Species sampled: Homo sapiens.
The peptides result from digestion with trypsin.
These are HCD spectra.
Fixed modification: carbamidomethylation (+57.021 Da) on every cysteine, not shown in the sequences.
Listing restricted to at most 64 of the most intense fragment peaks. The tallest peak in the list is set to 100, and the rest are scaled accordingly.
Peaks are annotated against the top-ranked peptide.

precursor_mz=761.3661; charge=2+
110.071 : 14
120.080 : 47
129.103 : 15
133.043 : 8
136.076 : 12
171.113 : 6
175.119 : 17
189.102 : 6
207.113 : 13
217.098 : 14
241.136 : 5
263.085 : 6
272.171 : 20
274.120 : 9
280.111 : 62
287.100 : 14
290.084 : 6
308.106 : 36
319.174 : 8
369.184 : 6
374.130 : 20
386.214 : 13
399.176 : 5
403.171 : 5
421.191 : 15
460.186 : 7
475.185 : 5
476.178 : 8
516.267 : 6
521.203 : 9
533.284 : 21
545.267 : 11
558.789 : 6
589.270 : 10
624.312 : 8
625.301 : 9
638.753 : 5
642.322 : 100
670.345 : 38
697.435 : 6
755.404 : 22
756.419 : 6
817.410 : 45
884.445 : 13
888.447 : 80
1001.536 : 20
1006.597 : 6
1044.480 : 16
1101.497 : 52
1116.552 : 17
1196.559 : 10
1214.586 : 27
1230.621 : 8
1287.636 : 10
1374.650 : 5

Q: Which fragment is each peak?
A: 175.12 [y(1) +R], 272.17 [y(2) +P], 386.21 [y(3) +N], 533.28 [y(4) +F], 670.35 [y(5) +H], 817.41 [y(6) +F], 888.45 [y(7) +A], 1001.54 [y(8) +I], 1116.55 [y(9) +D], 558.79 [y(9)++], 1230.62 [y(10) +N], 1287.64 [y(11) +G], 1374.65 [y(12) +S], 521.20 [b(5)], 369.18 [y(3)-NH3], 217.10 [b(2)-H2O], 274.12 [b(3)-H2O], 207.11 [a(2)], 287.10 [internal GND], 374.13 [internal SGND], 399.18 [internal HFN], 110.07 [immonium H], 120.08 [immonium F]

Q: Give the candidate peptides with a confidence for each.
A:
1) FSGNDIAFHFNPR: 99%

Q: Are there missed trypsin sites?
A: No.

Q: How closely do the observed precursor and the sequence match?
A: Theory gives m/z 761.3653; the error is then +1.0 ppm.